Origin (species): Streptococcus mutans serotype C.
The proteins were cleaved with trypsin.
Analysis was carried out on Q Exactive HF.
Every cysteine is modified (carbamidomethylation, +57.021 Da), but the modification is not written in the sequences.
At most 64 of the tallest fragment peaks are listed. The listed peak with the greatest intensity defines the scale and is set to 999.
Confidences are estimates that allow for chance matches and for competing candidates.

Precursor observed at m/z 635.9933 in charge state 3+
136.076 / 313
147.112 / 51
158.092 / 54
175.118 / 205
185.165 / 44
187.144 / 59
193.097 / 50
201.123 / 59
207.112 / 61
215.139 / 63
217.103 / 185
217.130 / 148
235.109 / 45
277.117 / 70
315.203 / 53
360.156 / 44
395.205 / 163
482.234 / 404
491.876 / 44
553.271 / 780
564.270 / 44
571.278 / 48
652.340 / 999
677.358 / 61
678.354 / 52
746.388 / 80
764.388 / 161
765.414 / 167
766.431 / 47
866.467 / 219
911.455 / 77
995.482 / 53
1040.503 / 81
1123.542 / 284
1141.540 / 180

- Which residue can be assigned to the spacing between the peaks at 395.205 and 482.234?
  Peak-to-peak difference 87.029; matches serine (S), residue mass 87.032.

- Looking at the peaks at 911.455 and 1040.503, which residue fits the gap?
  The gap equals 129.048 and corresponds to glutamate (E), which has a residue mass of 129.043.

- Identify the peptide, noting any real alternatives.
  KYGASGLSFETIVASGYR, 0.99

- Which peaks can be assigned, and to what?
  Imm-Y (136.076) | y1-NH3 (158.092) | y1 (175.118) | internal-TI-CO (187.144) | internal-LS (201.123) | internal-SF-CO (207.112) | internal-TI (215.139) | internal-SF (235.109) | internal-FE (277.117) | y3 (395.205) | y4 (482.234) | y5 (553.271) | b6 (564.270) | b11++ (571.278) | y6 (652.340) | b7 (677.358) | b8-H2O (746.388) | b8 (764.388) | y7 (765.414) | y8 (866.467) | b9 (911.455) | b10 (1040.503) | b11-H2O (1123.542) | b11 (1141.540)

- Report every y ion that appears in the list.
  y1, y3, y4, y5, y6, y7 and y8.

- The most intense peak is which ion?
  The ion y6 gives the peak at m/z 652.340; it corresponds to the last 6 residues (VASGYR), charge 1+.

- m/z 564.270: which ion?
  That peak, m/z 564.270, is b6: the first 6 residues (KYGASG), charge 1+.